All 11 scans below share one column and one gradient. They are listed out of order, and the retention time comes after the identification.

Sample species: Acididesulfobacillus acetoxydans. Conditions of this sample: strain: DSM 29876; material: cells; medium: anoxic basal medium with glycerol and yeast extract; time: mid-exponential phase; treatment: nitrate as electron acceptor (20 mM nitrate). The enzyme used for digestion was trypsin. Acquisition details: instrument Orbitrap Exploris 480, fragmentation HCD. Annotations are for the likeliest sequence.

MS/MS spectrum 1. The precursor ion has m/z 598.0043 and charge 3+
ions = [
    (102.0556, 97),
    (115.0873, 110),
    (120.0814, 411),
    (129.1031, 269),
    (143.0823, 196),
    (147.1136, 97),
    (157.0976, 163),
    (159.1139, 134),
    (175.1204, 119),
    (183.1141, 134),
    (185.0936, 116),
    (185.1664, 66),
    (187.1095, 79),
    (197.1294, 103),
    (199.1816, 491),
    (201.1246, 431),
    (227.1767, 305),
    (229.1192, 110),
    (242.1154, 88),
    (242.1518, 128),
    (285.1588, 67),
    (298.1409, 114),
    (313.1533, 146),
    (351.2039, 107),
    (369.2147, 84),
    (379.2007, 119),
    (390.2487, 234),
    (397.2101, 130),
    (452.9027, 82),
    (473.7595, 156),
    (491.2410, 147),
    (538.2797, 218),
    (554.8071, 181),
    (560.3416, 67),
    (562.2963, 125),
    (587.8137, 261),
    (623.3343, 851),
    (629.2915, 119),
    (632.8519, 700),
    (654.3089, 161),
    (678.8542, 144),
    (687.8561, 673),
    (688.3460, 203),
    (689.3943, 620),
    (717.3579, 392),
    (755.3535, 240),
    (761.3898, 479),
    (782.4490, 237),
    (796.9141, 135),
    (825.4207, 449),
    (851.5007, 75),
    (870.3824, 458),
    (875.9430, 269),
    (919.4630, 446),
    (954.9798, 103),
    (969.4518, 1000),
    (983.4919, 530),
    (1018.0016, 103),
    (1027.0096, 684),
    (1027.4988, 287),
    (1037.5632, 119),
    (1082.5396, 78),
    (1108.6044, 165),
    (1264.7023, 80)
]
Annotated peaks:
ion	m/z
a1+	102.0556
y1-H2O+	129.1031
y1+	147.1136
a2+	201.1246
b2+	229.1192
b3-H2O+	298.1409
b4-H2O+	397.2101
y10++	554.8071
y5+	560.3416
y12++	632.8519
y13++	689.3943
y15++	782.4490
y7+	851.5007
y9+	1037.5632
y10+	1108.6044
y12+	1264.7023
Proposed sequence: EVSVIGVADAYKGEKVK
Assignment confidence: 99%
Another precursor seems to contribute: IIVDTYGGMAR, 2+, precursor 598.31. Ions: y1+ 175.1204, b2+ 227.1767, y5+ 491.2410, y6+ 654.3089, y7+ 755.3535, y8+ 870.3824, y9+ 969.4518, y10+ 1082.5396
RT: 20.8 min

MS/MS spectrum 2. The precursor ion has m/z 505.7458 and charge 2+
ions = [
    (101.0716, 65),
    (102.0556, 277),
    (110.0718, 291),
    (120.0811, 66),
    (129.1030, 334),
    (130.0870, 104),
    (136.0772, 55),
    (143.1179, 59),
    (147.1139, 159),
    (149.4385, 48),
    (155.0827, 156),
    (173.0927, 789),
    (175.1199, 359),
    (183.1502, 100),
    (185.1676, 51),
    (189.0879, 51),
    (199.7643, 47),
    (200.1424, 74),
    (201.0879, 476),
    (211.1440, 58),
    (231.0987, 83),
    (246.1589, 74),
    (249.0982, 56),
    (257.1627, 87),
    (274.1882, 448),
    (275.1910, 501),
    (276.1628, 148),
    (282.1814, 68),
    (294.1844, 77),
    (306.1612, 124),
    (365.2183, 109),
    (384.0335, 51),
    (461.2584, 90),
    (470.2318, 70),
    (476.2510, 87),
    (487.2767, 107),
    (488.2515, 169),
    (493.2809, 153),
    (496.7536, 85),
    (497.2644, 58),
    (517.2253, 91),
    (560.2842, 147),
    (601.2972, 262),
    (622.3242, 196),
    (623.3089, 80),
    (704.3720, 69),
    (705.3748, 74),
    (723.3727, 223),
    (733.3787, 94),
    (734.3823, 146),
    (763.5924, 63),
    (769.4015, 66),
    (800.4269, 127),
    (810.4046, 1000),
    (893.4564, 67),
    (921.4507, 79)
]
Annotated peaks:
ion	m/z
Imm-Q	101.0716
Imm-E	102.0556
Imm-F	120.0811
y1-H2O+	129.1030
y1-NH3+	130.0870
y1+	147.1139
a2+	173.0927
b2+	201.0879
y2+	294.1844
y3+	365.2183
y8++	470.2318
y4-NH3+	476.2510
y4+	493.2809
y5+	622.3242
y6+	723.3727
y7+	810.4046
Proposed sequence: AESTEQAFK
Assignment confidence: 99%
RT: 8.3 min

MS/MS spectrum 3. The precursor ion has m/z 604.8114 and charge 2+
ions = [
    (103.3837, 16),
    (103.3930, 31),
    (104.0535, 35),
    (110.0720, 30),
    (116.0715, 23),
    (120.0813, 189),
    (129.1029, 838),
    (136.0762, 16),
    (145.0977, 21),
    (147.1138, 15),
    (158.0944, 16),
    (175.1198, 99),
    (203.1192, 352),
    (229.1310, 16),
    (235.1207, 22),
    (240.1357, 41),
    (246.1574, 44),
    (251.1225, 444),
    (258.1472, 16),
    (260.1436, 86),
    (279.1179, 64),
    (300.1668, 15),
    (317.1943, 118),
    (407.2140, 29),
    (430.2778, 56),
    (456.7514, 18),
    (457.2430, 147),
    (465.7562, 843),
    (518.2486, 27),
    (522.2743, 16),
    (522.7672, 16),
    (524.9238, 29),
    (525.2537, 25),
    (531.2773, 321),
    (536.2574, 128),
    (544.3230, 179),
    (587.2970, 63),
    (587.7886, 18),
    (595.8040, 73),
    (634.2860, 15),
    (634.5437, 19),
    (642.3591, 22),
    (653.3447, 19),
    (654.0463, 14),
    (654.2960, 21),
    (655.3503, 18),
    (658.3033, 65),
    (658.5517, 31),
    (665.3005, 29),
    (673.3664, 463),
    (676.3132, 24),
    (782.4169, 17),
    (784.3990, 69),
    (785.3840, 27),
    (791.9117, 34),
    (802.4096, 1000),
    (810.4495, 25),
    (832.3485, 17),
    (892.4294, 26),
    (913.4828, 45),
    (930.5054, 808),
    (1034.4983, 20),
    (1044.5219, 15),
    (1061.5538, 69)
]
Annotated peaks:
ion	m/z
Imm-M	104.0535
Imm-F	120.0813
y1-NH3+	158.0944
y1+	175.1198
y2-NH3+	229.1310
internal KE-H2O	240.1357
y2+	246.1574
a2+	251.1225
internal KE	258.1472
internal MK	260.1436
b2+	279.1179
y3-NH3+	300.1668
y3+	317.1943
b3+	407.2140
y4+	430.2778
y8-H2O++	456.7514
y8-NH3++	457.2430
y8++	465.7562
b4-H2O+	518.2486
y9-H2O++	522.2743
y9-NH3++	522.7672
y9++	531.2773
b4+	536.2574
y5+	544.3230
parent-H2O++	595.8040
y6-H2O+	655.3503
b5+	665.3005
y6+	673.3664
y7-H2O+	784.3990
y7-NH3+	785.3840
y7+	802.4096
b7+	892.4294
y8-NH3+	913.4828
y8+	930.5054
b9+	1034.4983
y9-NH3+	1044.5219
y9+	1061.5538
Proposed sequence: FMKEENIAAR
Assignment confidence: 99%
RT: 10.4 min

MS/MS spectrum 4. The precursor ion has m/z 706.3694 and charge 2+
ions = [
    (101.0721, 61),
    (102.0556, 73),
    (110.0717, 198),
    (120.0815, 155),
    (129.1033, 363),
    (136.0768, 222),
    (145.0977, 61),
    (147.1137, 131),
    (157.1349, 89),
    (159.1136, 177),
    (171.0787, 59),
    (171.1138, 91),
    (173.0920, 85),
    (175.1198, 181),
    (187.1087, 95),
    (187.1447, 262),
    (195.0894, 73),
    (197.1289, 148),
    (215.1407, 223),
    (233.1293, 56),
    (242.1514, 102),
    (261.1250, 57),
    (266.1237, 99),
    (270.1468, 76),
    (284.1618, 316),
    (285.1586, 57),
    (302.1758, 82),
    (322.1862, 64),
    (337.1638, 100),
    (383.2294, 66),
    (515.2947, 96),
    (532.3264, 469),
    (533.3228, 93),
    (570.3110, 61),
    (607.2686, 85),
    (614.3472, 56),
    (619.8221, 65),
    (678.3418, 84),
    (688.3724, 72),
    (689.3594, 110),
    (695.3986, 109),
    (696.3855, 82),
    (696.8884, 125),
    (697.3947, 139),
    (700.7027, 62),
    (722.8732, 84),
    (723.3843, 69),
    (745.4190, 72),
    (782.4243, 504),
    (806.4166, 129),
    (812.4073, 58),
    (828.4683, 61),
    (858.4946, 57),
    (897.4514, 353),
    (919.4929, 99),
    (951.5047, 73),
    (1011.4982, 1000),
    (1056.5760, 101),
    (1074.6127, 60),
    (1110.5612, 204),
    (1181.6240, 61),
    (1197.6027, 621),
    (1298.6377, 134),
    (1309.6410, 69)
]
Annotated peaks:
ion	m/z
Imm-F	120.0815
Imm-Y	136.0768
internal SV-CO	159.1136
y1+	175.1198
internal SV	187.1087
a2+	187.1447
b2-H2O+	197.1289
b2+	215.1407
internal YP-CO	233.1293
internal YP	261.1250
b3-H2O+	284.1618
b3+	302.1758
y2+	322.1862
b4-H2O+	383.2294
y4-NH3+	515.2947
y4+	532.3264
y5+	695.3986
y6+	782.4243
y7+	897.4514
y8+	1011.4982
y9+	1110.5612
y10+	1197.6027
y11+	1298.6377
Proposed sequence: ITSVNDSYPLFR
Assignment confidence: 99%
RT: 27.5 min

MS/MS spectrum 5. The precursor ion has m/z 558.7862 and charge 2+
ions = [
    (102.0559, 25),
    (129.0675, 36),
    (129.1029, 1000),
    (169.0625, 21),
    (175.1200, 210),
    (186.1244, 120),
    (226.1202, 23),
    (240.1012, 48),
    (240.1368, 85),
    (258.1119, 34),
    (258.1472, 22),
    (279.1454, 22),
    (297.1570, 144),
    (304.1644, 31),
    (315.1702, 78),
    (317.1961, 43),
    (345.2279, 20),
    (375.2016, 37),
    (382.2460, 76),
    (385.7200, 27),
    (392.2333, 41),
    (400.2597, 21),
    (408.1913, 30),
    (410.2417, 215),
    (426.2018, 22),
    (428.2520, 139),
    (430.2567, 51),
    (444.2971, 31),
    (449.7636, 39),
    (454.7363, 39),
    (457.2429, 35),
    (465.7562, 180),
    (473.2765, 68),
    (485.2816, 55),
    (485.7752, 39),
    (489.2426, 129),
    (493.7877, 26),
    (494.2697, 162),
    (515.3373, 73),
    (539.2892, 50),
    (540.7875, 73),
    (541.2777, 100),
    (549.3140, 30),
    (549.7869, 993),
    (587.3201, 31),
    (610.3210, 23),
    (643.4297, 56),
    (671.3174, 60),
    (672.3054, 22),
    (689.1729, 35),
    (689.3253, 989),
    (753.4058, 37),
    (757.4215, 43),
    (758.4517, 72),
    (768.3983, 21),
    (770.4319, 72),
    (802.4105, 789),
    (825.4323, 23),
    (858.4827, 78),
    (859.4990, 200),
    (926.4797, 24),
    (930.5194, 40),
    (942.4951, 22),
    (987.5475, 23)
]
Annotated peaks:
ion	m/z
a1+	102.0559
b2-H2O+	169.0625
y1+	175.1200
internal GK	186.1244
b3-H2O+	297.1570
y2+	304.1644
b3+	315.1702
y3+	375.2016
a4+	400.2597
b4-H2O+	410.2417
b4+	428.2520
y8-NH3++	457.2429
y8++	465.7562
y4+	489.2426
y9++	494.2697
b5-H2O+	539.2892
parent-H2O++	549.7869
b6-H2O+	610.3210
y6-H2O+	671.3174
y6-NH3+	672.3054
y6+	689.3253
y7+	802.4105
Proposed sequence: EGKIEANAER
Assignment confidence: 99%
RT: 5.4 min

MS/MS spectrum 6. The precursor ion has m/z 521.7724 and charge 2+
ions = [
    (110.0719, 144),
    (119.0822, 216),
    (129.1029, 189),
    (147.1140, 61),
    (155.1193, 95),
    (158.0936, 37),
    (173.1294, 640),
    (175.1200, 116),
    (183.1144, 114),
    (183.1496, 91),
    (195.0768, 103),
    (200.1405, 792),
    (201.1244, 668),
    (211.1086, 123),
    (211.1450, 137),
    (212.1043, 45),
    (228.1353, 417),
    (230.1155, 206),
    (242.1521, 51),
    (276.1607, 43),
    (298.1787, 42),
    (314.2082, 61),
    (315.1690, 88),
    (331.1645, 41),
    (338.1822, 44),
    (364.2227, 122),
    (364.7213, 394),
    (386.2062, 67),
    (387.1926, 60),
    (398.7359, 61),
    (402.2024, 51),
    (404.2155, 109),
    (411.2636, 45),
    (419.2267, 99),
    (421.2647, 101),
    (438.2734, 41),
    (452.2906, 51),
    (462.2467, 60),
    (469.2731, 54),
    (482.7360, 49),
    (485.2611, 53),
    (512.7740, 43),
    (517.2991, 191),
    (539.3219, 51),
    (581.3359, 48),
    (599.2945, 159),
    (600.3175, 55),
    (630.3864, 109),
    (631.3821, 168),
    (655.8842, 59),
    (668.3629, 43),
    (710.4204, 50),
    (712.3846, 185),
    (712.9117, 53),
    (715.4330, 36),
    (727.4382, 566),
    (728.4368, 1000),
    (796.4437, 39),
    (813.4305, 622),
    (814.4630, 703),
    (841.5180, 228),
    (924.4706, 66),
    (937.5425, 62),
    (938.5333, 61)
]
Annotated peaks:
ion	m/z
y1-NH3+	158.0936
y1+	175.1200
b2-H2O+	212.1043
b2+	230.1155
b3+	331.1645
y2+	338.1822
y7-H2O++	462.2467
y3+	485.2611
parent-H2O++	512.7740
y4+	599.2945
y5+	712.3846
y6+	813.4305
y7-NH3+	924.4706
Proposed sequence: TQTLNFYR
Assignment confidence: 99%
Another precursor seems to contribute: TVLPLVQSGK, 2+, precursor 521.32. Ions: y1+ 147.1140, b2+ 201.1244, b3+ 314.2082, b4+ 411.2636, y4+ 419.2267, y6+ 631.3821, y7+ 728.4368, y8+ 841.5180
RT: 19.9 min

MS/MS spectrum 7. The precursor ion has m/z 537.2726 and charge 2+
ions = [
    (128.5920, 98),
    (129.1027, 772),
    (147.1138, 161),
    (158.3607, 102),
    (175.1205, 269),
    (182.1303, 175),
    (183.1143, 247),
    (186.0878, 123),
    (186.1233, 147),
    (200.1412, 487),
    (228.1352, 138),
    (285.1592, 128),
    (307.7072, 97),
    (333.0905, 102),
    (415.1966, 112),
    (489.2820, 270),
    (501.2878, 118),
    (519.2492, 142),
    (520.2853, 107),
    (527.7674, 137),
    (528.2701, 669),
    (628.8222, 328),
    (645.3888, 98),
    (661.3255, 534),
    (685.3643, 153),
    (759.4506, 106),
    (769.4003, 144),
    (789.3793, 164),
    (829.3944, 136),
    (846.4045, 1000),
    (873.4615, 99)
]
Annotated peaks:
ion	m/z
y1+	175.1205
internal GQ	186.0878
a2+	200.1412
b2+	228.1352
b3+	285.1592
y8-NH3++	415.1966
y4+	489.2820
parent-H2O++	528.2701
y6+	661.3255
y7+	789.3793
y8-NH3+	829.3944
y8+	846.4045
Proposed sequence: QVGQGDLNSR
Assignment confidence: 99%
RT: 7.1 min

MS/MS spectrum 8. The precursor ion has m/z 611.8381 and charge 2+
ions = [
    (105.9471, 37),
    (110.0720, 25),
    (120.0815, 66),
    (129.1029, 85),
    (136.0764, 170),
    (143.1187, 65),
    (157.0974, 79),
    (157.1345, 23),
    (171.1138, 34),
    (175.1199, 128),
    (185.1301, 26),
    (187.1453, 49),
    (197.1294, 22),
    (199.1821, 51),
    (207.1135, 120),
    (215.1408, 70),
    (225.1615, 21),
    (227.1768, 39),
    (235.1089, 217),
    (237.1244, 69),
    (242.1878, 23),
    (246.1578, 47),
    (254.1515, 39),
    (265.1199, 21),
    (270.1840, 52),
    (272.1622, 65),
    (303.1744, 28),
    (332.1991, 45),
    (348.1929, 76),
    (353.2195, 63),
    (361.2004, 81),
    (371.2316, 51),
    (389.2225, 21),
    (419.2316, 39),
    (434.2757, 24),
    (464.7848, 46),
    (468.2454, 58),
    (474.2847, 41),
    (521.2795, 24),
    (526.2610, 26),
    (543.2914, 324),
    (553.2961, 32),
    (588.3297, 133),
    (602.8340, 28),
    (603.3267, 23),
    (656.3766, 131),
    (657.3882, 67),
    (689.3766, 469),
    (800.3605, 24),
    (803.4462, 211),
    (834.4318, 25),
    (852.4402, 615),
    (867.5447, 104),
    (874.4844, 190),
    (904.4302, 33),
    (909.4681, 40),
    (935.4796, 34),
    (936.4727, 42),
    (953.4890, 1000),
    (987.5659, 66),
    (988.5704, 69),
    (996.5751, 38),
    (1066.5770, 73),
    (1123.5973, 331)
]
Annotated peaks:
ion	m/z
a2+	129.1029
Imm-Y	136.0764
internal GI-CO	143.1187
b2+	157.0974
internal GI	171.1138
y1+	175.1199
internal IT-CO	187.1453
internal IT-H2O	197.1294
internal IT	215.1408
internal TY-CO	237.1244
a3+	242.1878
internal GIT-H2O	254.1515
internal TY	265.1199
b3+	270.1840
internal GIT	272.1622
b4-H2O+	353.2195
y2+	361.2004
b4+	371.2316
y7-H2O++	468.2454
y3+	474.2847
y9-H2O++	553.2961
y4+	588.3297
parent-H2O++	602.8340
parent-NH3++	603.3267
y5+	689.3766
y6-H2O+	834.4318
y6+	852.4402
y7-H2O+	935.4796
y7+	953.4890
y8+	1066.5770
y9+	1123.5973
Proposed sequence: VGITYTNLWR
Assignment confidence: 99%
Another precursor seems to contribute: YALAFIPAEAR, 2+, precursor 611.34. Ions: b2+ 235.1089, y2+ 246.1578, b3+ 348.1929, b4+ 419.2316, y5+ 543.2914, y6+ 656.3766, y7+ 803.4462, y8+ 874.4844, y9+ 987.5659
RT: 30.2 min

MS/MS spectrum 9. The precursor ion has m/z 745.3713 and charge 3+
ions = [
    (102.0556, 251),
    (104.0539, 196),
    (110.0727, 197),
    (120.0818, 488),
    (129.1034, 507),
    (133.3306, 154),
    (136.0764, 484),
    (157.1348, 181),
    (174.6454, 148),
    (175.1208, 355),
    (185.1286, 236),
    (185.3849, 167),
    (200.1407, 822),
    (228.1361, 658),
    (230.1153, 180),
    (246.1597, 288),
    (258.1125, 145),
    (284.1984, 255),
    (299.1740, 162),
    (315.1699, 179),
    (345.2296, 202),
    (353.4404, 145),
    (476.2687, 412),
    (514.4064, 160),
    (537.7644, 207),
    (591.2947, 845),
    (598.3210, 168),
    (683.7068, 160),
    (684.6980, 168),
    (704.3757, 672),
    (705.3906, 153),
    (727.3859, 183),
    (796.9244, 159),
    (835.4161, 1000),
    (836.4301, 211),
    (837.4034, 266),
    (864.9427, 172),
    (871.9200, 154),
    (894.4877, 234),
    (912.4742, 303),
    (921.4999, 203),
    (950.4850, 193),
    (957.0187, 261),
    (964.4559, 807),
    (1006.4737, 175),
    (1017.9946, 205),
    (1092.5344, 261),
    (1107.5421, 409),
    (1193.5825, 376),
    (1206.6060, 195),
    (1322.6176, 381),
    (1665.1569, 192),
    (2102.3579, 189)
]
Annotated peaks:
ion	m/z
Imm-E	102.0556
Imm-M	104.0539
internal LA-CO	157.1348
y1+	175.1208
internal LA	185.1286
a2+	200.1407
b2+	228.1361
internal TQ	230.1153
y2+	246.1597
internal QE	258.1125
b3+	299.1740
internal ISN	315.1699
y3+	345.2296
y4+	476.2687
y9-H2O++	537.7644
y5+	591.2947
b6+	598.3210
y6+	704.3757
y7+	835.4161
b9-H2O+	894.4877
b9+	912.4742
y8+	964.4559
y9+	1092.5344
y10+	1193.5825
y11+	1322.6176
Proposed sequence: NLAEGISNIETQEMIDMVAR
Assignment confidence: 99%
RT: 41.8 min

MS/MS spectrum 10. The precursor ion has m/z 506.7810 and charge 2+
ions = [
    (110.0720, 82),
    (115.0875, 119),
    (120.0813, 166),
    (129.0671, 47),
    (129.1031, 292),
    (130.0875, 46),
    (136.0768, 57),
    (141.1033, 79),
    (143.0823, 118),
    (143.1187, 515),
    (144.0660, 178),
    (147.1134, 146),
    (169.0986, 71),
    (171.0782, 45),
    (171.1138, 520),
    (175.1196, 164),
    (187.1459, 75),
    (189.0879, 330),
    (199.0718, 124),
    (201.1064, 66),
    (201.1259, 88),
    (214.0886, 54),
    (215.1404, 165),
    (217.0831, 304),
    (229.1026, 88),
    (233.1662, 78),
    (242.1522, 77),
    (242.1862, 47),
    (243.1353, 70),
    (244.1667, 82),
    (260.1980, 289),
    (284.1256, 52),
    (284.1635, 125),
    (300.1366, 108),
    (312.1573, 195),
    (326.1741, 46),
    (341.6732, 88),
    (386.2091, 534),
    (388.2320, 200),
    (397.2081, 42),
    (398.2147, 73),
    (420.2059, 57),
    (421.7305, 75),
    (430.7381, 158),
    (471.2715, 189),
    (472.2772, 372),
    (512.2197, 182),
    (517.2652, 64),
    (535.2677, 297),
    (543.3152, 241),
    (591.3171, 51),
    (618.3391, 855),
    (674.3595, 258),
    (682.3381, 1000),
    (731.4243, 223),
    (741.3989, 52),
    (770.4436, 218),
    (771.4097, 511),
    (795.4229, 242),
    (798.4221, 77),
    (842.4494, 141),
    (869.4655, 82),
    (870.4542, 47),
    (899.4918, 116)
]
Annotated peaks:
ion	m/z
y1-H2O+	129.1031
y1-NH3+	130.0875
a2+	143.1187
y1+	147.1134
b2+	171.1138
b3+	242.1522
y2-H2O+	242.1862
y2+	260.1980
internal APD	284.1256
internal APM	300.1366
internal PDL	326.1741
y7++	386.2091
internal APDL	397.2081
y8++	421.7305
y4+	472.2772
internal PMAPD	512.2197
y5+	543.3152
y6+	674.3595
y7+	771.4097
y8+	842.4494
Proposed sequence: GIAPMAPDLK
Assignment confidence: 99%
Another precursor seems to contribute: DTIFM(+15.99)NVR, 2+, precursor 506.25. Ions: y1+ 175.1196, b2+ 217.0831, y3+ 388.2320, y4+ 535.2677, y5+ 682.3381, y6+ 795.4229
RT: 20.4 min

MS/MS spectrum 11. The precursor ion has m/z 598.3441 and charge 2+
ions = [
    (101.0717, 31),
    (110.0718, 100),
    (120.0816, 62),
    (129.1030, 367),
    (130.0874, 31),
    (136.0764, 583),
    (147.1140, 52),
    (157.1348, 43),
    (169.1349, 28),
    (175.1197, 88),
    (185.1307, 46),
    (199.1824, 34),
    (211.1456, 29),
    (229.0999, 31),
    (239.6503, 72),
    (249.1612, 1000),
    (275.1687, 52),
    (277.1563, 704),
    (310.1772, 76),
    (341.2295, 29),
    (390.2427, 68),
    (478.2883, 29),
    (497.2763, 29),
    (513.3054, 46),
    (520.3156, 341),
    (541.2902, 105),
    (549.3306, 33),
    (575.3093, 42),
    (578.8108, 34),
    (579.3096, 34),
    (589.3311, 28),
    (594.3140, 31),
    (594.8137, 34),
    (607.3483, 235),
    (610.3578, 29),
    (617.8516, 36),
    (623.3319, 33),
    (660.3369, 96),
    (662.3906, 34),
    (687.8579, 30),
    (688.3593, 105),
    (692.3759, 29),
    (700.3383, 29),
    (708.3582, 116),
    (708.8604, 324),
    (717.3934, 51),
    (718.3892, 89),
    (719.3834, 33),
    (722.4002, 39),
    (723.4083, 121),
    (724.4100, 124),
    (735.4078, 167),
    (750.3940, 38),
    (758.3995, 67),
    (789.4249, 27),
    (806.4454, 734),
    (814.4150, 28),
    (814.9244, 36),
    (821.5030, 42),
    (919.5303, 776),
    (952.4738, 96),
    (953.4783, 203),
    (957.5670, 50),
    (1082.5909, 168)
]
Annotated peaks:
ion	m/z
Imm-Q	101.0717
y1-H2O+	129.1030
y1-NH3+	130.0874
Imm-Y	136.0764
y1+	147.1140
internal IA-CO	157.1348
internal IA	185.1307
internal PL	211.1456
a2+	249.1612
b2+	277.1563
y2+	310.1772
b3+	390.2427
y4+	520.3156
y5+	607.3483
y6-H2O+	717.3934
y6+	735.4078
y7-NH3+	789.4249
y7+	806.4454
y8+	919.5303
y9+	1082.5909
Proposed sequence: IYIAQSPLYK
Assignment confidence: 99%
RT: 23.2 min